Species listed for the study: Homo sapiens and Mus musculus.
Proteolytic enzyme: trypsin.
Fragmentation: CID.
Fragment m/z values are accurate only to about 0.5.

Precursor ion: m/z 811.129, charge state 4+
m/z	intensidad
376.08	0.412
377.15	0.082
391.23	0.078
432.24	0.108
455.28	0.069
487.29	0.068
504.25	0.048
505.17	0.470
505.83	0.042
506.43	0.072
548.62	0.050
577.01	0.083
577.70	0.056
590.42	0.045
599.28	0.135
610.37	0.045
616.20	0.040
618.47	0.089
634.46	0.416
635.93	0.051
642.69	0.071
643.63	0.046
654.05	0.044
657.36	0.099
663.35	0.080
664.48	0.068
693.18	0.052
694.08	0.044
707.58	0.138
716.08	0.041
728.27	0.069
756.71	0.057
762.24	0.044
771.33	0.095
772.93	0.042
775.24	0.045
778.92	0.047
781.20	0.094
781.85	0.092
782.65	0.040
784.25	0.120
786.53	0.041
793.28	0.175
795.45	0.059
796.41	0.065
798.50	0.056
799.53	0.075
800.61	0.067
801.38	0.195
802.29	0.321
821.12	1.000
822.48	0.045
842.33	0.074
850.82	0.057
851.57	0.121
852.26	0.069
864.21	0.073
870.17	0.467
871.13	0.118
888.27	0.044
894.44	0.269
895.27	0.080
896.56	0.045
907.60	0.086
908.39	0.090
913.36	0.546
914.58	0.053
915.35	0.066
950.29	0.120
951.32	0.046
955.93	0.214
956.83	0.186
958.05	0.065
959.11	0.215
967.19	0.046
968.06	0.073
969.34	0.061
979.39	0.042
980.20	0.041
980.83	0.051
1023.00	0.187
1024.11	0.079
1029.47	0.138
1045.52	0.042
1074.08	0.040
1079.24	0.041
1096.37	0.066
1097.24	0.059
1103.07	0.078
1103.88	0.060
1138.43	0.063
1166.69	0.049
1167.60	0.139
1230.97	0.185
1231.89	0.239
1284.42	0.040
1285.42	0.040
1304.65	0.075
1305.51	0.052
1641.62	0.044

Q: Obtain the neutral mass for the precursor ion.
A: Neutral mass: 3240.487 Da; formula: (m/z − 1.00728) × 4.

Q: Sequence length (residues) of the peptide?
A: It has 22 residues.

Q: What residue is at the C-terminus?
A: Lysine (K).

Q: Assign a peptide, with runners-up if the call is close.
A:
1. [TMT6plex]-TTPQYM[Oxidation]EGMEQVFEQC[Carbamidomethyl]QQFEEK[TMT6plex], probability 0.85
2. [TMT6plex]-TTPQYMEGM[Oxidation]EQVFEQC[Carbamidomethyl]QQFEEK[TMT6plex], probability 0.10
The doubt is over which residue is modified.

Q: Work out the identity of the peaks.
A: y1+ = 376.08, y1+ iso1 = 377.15, b2+ = 432.24, y2-H2O+ = 487.29, y2+ = 505.17, y7++ = 599.28, y3+ = 634.46, b4+ = 657.36, b11++ = 771.33, y4+ = 781.20, y10++ = 801.38, b5-H2O+ = 802.29, b12++ = 821.12, y11++ = 850.82, b13++ = 894.44, b6-NH3+ or b14-H2O++ = 950.29, b14++ = 959.11, y13++ = 979.39, b15++ = 1023.00, b7+ = 1096.37, b16++ = 1103.07, b18++ = 1230.97, b9+ = 1284.42, b9+ iso1 = 1285.42, b19++ = 1304.65

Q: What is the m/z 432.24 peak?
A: Peak at m/z 432.24, assigned b2+: the first 2 residues (TT), charge 1+.

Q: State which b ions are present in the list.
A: b2, b4, b7, b9, b11, b12, b13, b14, b15, b16, b18 and b19.

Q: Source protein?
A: Protein kinase C and casein kinase substrate in neurons protein 1 (Pacsin1, Q61644, Mus musculus), residues 216 to 237.